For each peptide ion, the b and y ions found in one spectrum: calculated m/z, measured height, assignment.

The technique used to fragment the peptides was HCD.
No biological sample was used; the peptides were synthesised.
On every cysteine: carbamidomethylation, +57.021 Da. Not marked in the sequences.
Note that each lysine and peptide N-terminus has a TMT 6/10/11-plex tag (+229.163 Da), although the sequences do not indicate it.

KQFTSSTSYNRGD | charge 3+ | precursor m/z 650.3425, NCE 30
BEGIN PEAKS
134.045:0.125 y(1)
191.066:0.125 y(2)
294.218:0.344 b(1)++
358.247:0.640 b(2)++
431.781:0.812 b(3)++
461.210:0.156 y(4)
482.305:0.937 b(4)++
525.821:0.375 b(5)++
569.337:0.469 b(6)++
587.428:0.203 b(1)
619.861:0.640 b(7)++
663.377:1.000 b(8)++
711.306:0.281 y(6)
744.909:0.500 b(9)++
801.930:0.359 b(10)++
812.353:0.297 y(7)
899.385:0.187 y(8)
986.417:0.422 y(9)
1087.465:0.391 y(10)
1234.533:0.156 y(11)
END PEAKS

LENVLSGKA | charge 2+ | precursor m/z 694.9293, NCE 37
BEGIN PEAKS
343.254:0.990 b(1)
447.313:0.190 y(2)
472.297:0.850 b(2)
504.334:0.530 y(3)
586.340:0.960 b(3)
591.366:0.930 y(4)
650.405:0.430 b(8)++
685.408:0.860 b(4)
704.450:1.000 y(5)
798.492:0.610 b(5)
803.519:0.240 y(6)
885.524:0.200 b(6)
917.562:0.480 y(7)
942.546:0.170 b(7)
1046.604:0.560 y(8)
END PEAKS

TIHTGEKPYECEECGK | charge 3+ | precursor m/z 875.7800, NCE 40
BEGIN PEAKS
331.218:1.000 b(1)
376.276:0.350 y(1)
433.297:0.320 y(2)
444.302:0.700 b(2)
581.361:0.330 b(3)
593.328:0.400 y(3)
613.369:0.210 b(7)++
682.409:0.110 b(4)
722.370:0.270 y(4)
739.430:0.090 b(5)
743.427:0.070 b(9)++
807.948:0.060 b(10)++
851.413:0.170 y(5)
868.473:0.260 b(6)
879.434:0.080 y(10)++
972.466:0.140 y(12)++
1011.444:0.280 y(6)
1022.990:0.100 y(13)++
1091.519:0.070 y(14)++
1140.486:0.140 y(7)
1400.602:0.440 y(9)
END PEAKS

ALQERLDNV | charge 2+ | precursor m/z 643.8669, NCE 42
BEGIN PEAKS
118.086:0.030 y(1)
232.129:0.060 y(2)
301.207:0.590 b(1)
414.250:0.250 b(5)++
414.291:0.570 b(2)
470.793:0.050 b(6)++
528.306:1.000 b(7)++
542.350:0.700 b(3)
585.327:0.130 b(8)++
616.341:0.160 y(5)
671.393:0.350 b(4)
745.384:0.050 y(6)
827.494:0.030 b(5)
873.442:0.060 y(7)
986.527:0.110 y(8)
END PEAKS

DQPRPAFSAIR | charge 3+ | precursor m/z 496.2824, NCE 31
BEGIN PEAKS
175.119:0.400 y(1)
288.203:0.010 y(2)
345.197:0.530 b(1)
359.240:0.020 y(3)
363.708:0.390 b(4)++
381.219:0.070 y(7)++
446.272:0.070 y(4)
447.753:0.010 b(6)++
459.269:0.030 y(8)++
473.256:0.360 b(2)
507.796:0.130 y(9)++
521.288:0.030 b(7)++
564.804:0.160 b(8)++
570.308:0.010 b(3)
571.825:1.000 y(10)++
593.341:0.120 y(5)
600.322:0.700 b(9)++
656.864:0.370 b(10)++
664.378:0.070 y(6)
761.430:0.600 y(7)
1199.637:0.040 b(9)
END PEAKS

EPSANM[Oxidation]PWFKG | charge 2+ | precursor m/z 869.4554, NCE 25
BEGIN PEAKS
359.213:1.000 b(1)
433.297:0.180 y(2)
456.266:0.040 b(2)
543.298:0.040 b(3)
580.366:0.120 y(3)
614.335:0.080 b(4)
690.353:0.680 y(10)++
728.378:0.120 b(5)
766.445:0.040 y(4)
831.939:0.450 b(10)++
863.498:0.410 y(5)
875.413:0.200 b(6)
1010.533:0.040 y(6)
1124.576:0.050 y(7)
1158.545:0.040 b(8)
1305.614:0.040 b(9)
1379.698:0.300 y(10)
END PEAKS

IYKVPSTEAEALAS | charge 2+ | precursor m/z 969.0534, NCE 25
BEGIN PEAKS
343.254:0.030 b(1)
506.318:0.010 b(2)
624.392:0.010 b(7)++
688.913:0.060 b(8)++
724.432:0.060 b(9)++
788.953:0.300 b(10)++
824.472:0.800 b(11)++
863.576:0.030 b(3)
881.014:1.000 b(12)++
916.532:0.800 b(13)++
962.644:0.090 b(4)
975.463:0.040 y(10)
END PEAKS

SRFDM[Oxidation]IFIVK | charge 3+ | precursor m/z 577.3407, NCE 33
BEGIN PEAKS
237.155:0.040 b(2)++
368.203:1.000 b(4)++
376.276:0.320 y(1)
441.721:0.100 b(5)++
475.344:0.480 y(2)
498.263:0.080 b(6)++
571.797:0.140 b(7)++
588.428:0.280 y(3)
628.339:0.060 b(8)++
735.497:0.120 y(4)
848.581:0.020 y(5)
995.616:0.040 y(6)
END PEAKS

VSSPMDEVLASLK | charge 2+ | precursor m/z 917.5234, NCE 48
BEGIN PEAKS
329.239:1.000 b(1)
376.276:0.610 y(1)
416.271:0.810 b(2)
489.360:0.200 y(2)
503.303:0.540 b(3)
576.392:0.230 y(3)
647.429:0.190 y(4)
731.396:0.060 b(5)
760.513:0.090 y(5)
846.423:0.500 b(6)
859.581:0.030 y(6)
975.465:0.230 b(7)
988.624:0.030 y(7)
1074.534:0.070 b(8)
1187.618:0.030 b(9)
END PEAKS

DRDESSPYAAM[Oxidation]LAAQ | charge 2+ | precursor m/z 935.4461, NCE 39
BEGIN PEAKS
147.076:0.250 y(1)
218.114:0.140 y(2)
289.151:0.020 y(3)
345.197:0.060 b(1)
501.298:0.040 b(2)
508.746:0.130 b(7)++
590.278:0.620 b(8)++
616.325:0.100 b(3)
625.796:1.000 b(9)++
661.315:0.880 b(10)++
734.832:0.210 b(11)++
745.368:0.100 b(4)
791.374:0.030 b(12)++
832.400:0.020 b(5)
919.432:0.070 b(6)
1016.485:0.010 b(7)
1179.548:0.050 b(8)
1250.585:0.060 b(9)
1321.622:0.060 b(10)
END PEAKS

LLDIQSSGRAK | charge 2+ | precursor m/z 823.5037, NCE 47
BEGIN PEAKS
343.254:0.780 b(1)
376.276:0.390 y(1)
447.313:0.330 y(2)
456.338:0.170 b(2)
571.365:1.000 b(3)
660.435:0.040 y(4)
684.449:0.070 b(4)
747.467:0.060 y(5)
812.508:0.230 b(5)
834.500:0.050 y(6)
962.558:0.040 y(7)
1075.642:0.240 y(8)
END PEAKS

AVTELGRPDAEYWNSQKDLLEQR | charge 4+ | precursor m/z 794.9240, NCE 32
BEGIN PEAKS
175.119:0.312 y(1)
301.207:0.151 b(1)
303.178:0.753 y(2)
400.276:0.129 b(2)
432.220:0.043 y(3)
478.790:0.688 b(7)++
501.323:0.086 b(3)
545.304:0.054 y(4)
565.840:0.043 y(7)++
584.830:1.000 b(9)++
620.348:0.075 b(10)++
630.366:0.462 b(4)
658.388:0.570 y(5)
673.385:0.129 y(9)++
684.870:0.204 b(11)++
730.407:0.140 y(10)++
741.041:0.108 y(16)+++
743.450:0.161 b(5)
766.401:0.269 b(12)++
773.415:0.634 y(6)
800.472:0.108 b(6)
802.094:0.118 b(17)+++
823.447:0.161 y(11)++
840.436:1.000 b(18)+++
849.777:0.462 y(19)+++
859.441:0.108 b(13)++
878.131:0.172 b(19)+++
904.978:0.247 y(12)++
915.825:0.204 b(20)+++
926.473:0.075 y(21)+++
958.839:0.957 b(21)+++
959.496:0.968 y(22)+++
969.500:0.140 y(13)++
1001.526:0.290 b(22)+++
1005.018:0.742 y(14)++
1062.532:0.086 y(15)++
1111.058:0.613 y(16)++
END PEAKS

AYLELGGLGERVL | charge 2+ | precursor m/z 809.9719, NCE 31
BEGIN PEAKS
231.170:0.100 y(2)
301.207:0.700 b(1)
387.271:0.320 y(3)
464.271:0.530 b(2)
573.336:0.120 y(5)
577.355:0.360 b(3)
686.420:0.040 y(6)
694.890:1.000 b(11)++
706.397:0.710 b(4)
743.441:0.160 y(7)
744.425:0.540 b(12)++
800.462:0.590 y(8)
819.481:0.370 b(5)
876.503:0.210 b(6)
913.547:0.610 y(9)
933.524:0.280 b(7)
1042.589:0.310 y(10)
1046.608:0.290 b(8)
1103.630:0.060 b(9)
1155.673:0.360 y(11)
1232.672:0.190 b(10)
1318.737:0.400 y(12)
END PEAKS